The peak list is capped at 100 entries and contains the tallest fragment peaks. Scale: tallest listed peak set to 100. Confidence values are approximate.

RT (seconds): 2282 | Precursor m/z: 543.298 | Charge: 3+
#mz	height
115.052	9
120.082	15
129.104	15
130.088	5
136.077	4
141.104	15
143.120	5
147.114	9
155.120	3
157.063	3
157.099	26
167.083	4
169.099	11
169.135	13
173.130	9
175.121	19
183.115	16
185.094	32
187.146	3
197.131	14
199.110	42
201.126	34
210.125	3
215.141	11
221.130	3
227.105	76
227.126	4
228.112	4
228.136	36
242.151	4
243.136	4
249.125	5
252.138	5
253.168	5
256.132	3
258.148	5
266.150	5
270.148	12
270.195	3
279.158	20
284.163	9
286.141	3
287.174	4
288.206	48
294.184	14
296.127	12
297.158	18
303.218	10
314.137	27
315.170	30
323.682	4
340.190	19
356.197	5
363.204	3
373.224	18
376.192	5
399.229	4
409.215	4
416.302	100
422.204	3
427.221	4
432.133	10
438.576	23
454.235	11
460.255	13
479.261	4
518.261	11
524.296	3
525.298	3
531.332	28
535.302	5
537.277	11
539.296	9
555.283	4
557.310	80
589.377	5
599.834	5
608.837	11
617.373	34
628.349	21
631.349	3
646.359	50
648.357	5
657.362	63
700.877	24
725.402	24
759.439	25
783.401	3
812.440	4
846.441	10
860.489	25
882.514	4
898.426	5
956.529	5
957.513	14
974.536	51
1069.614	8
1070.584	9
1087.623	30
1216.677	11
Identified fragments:
147.11 y1 +K
303.22 y2 +R
416.30 y3 +I
531.33 y4 +D
646.36 y5 +D
323.68 y5 2+
759.44 y6 +L
860.49 y7 +T
974.54 y8 +N
1087.62 y9 +I
1216.68 y10 +E
608.84 y10 2+
657.36 y11 2+ +P
700.88 y12 2+ +S
115.05 b2 +GG
228.14 b3 +L
315.17 b4 +S
129.10 y1-H2O
130.09 y1-NH3
628.35 y5-H2O
956.53 y8-H2O
957.51 y8-NH3
479.26 y8-NH3 2+
1069.61 y9-H2O
1070.58 y9-NH3
599.83 y10-H2O 2+
648.36 y11-H2O 2+
210.13 b3-H2O
297.16 b4-H2O
287.17 a4
157.10 internal SP-CO
167.08 internal SP-H2O
173.13 internal LS-CO
183.12 internal LS-H2O
185.09 internal SP
187.15 internal TL-CO
197.13 internal TL-H2O
199.11 internal PE-CO
201.13 internal LS
215.14 internal TL
227.11 internal PE
243.14 internal EI
258.15 internal GLS
270.20 internal IR
296.13 internal SPE-H2O
314.14 internal SPE
340.19 internal PEI
427.22 internal LSPE
454.24 internal PEIN
555.28 internal PEINT
Interpretation: GGLSPEINTLDDIRK
Probability correct: 99%
Modified residues: none
Monoisotopic mass: 1626.8577 Da
Cleavages seen: 13 of 14
Protein: Protein phosphatase 3 catalytic subunit alpha (PPP3CA, Q08209)
Residues: 200-214
Precursor neutral mass: 1626.872 Da
Residues whose order the peaks leave open: none

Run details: Sample: Homo sapiens. The fragmentation method was HCD.